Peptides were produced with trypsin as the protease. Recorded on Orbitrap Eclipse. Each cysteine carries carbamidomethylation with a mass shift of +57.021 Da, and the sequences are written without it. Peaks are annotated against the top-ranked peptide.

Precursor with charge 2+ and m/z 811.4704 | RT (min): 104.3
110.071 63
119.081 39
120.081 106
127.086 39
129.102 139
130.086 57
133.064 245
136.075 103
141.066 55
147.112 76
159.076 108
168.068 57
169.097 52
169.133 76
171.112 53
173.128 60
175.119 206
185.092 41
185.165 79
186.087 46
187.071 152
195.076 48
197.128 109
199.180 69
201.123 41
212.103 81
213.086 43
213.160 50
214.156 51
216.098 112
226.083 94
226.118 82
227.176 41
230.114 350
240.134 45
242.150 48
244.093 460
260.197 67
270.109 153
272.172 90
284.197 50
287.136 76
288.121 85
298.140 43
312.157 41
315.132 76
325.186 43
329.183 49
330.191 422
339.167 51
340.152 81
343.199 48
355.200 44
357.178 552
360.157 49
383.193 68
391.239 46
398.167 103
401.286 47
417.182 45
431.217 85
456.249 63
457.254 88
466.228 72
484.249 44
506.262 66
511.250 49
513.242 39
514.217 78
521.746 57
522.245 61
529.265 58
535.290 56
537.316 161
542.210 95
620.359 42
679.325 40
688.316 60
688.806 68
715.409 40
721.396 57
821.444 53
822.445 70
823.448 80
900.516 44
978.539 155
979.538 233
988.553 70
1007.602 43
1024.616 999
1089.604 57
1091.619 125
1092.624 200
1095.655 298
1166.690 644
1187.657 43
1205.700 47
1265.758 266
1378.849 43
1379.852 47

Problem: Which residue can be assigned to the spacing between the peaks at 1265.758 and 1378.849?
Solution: The gap equals 113.091 and corresponds to leucine or isoleucine (L/I), which has a residue mass of 113.084.

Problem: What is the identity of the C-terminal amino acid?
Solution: It is arginine (R).

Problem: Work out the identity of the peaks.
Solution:
y1: 175.119
a2: 216.098
b2-H2O: 226.083
int. AAP: 240.134
int. VAA: 242.150
b2: 244.093
int. LVA: 284.197
int. NAE: 315.132
a3: 329.183
b3-H2O: 339.167
b3-NH3: 340.152
b3: 357.178
y3: 401.286
b4: 456.249
y6: 715.409
y9-NH3: 1007.602
y9: 1024.616
y10: 1095.655
y11: 1166.690
y12: 1265.758
y13: 1378.849
y13 M+1: 1379.852

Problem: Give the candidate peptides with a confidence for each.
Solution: NELVAAPVLNAELLR
Certainty: 99%
Lower-ranked matches: -
Probable second peptide in the scan: GETQILGVTTLDMIK (2+), giving y1 147.112, b2 187.071, y2 260.197, b3 288.121, y3 391.239, y4 506.262, b5 529.265, y7 821.444